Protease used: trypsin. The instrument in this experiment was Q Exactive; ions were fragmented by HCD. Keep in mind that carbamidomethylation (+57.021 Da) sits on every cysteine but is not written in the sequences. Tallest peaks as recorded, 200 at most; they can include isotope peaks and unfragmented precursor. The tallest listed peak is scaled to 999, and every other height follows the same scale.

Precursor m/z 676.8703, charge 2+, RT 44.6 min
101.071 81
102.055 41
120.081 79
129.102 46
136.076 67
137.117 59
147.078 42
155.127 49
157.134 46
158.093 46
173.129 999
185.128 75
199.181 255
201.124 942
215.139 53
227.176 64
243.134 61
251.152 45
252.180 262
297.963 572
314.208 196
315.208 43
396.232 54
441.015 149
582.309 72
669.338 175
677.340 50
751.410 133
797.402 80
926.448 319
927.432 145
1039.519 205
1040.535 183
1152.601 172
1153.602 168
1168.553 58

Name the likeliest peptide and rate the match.
TVIIEQSWGSPK[Label:13C(6)15N(2)] (0.99)

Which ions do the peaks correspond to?
Imm-Q at 101.07, Imm-E at 102.06, y1-H2O at 137.12, y1 at 155.13, a2 at 173.13, II-CO internal at 199.18, b2 at 201.12, IE-CO internal at 215.14, II internal at 227.18, IE internal at 243.13, y2 at 252.18, b3 at 314.21, b3 M+1 at 315.21, y4 at 396.23, y5 at 582.31, y6 at 669.34, y7 at 797.40, y8 at 926.45, y9 at 1039.52, y10 at 1152.60, y10 M+1 at 1153.60

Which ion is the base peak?
The signal at m/z 173.129 corresponds to a2, namely the first 2 residues (TV), charge 1+, minus CO.

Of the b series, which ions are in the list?
b2 and b3.